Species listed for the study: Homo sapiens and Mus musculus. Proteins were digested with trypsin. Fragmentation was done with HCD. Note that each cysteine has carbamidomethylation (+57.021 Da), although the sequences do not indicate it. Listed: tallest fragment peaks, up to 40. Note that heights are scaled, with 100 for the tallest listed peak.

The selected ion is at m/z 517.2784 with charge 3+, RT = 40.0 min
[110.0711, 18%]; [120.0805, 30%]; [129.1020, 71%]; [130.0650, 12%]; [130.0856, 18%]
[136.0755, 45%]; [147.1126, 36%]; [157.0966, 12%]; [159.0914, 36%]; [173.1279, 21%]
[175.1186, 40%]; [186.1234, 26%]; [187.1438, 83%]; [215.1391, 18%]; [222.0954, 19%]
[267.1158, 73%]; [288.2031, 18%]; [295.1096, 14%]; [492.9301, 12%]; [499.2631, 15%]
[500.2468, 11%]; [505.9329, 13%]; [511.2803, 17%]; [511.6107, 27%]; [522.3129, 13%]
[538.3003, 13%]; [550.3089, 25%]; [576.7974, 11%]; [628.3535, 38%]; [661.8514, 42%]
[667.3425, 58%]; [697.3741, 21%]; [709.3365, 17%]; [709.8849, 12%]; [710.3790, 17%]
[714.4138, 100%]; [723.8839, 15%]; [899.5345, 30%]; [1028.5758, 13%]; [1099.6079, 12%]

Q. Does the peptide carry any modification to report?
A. Modifications to report: none.

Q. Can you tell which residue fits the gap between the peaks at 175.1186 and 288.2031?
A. The observed gap, 113.0845, agrees with the residue mass of leucine or isoleucine (L/I), 113.0841.

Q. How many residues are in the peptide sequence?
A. Number of residues: 14.

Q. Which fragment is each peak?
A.
y1: 175.1186
y2: 288.2031
y6: 714.4138
y8: 899.5345
y9: 1028.5758
y10: 1099.6079
y10++: 550.3089
y12++: 628.3535
y13++: 709.8849
b2: 295.1096
a2: 267.1158
Y immonium: 136.0755

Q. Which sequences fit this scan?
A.
* MYGVAEGKPLSELR [highly likely, 90%]

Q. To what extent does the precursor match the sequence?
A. The expected m/z is 517.2729, making the error +10.5 ppm.

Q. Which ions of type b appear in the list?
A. b2.

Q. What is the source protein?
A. Fructose-2,6-bisphosphatase TIGAR (Tigar, Q8BZA9, Mus musculus), residues 91 to 104.

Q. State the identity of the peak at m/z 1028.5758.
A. m/z 1028.5758 = y9; the last 9 residues (EGKPLSELR), charge 1+.